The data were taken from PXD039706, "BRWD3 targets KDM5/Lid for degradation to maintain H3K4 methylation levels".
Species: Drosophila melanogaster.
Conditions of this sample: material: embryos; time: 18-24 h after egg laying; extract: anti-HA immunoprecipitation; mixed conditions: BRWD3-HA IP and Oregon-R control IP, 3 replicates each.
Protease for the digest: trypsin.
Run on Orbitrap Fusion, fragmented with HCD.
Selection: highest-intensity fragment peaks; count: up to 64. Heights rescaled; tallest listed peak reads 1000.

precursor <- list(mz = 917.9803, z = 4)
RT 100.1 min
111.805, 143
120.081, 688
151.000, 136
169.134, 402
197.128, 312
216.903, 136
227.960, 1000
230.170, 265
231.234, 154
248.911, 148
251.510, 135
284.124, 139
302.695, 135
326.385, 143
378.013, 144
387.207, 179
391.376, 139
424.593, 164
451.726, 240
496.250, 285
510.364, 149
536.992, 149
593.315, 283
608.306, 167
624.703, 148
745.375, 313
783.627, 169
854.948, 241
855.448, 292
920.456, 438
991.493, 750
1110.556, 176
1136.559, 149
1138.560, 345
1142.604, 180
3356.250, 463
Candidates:
* [TMT6plex]-EFSPTEAFPVLLGDIDPAGNLNANVIHQFSAR [0.90]
Modifications: a TMT 6/10/11-plex tag on the N-terminus; Formula: C163[13C]4H255N42[15N]O50; Theoretical neutral mass: 3667.8838 Da; Protein: Mitochondrial import receptor subunit TOM40 homolog 1 (Tom40, Q9U4L6); Position in protein: 120-151; Precursor neutral mass: 3667.892 Da; Residues the ladder does not order: E1-S3, P4-E6, P9-D16, P17-N22, A23-I26, H27-R32
Ions assigned:
120.08  immonium F
230.17  intact tag
284.12  int. DPA
593.32  b3
745.38  y6
854.95  y16++
855.45  y16++ 13C
920.46  b6
991.49  b7
1138.56  b8
1142.60  y10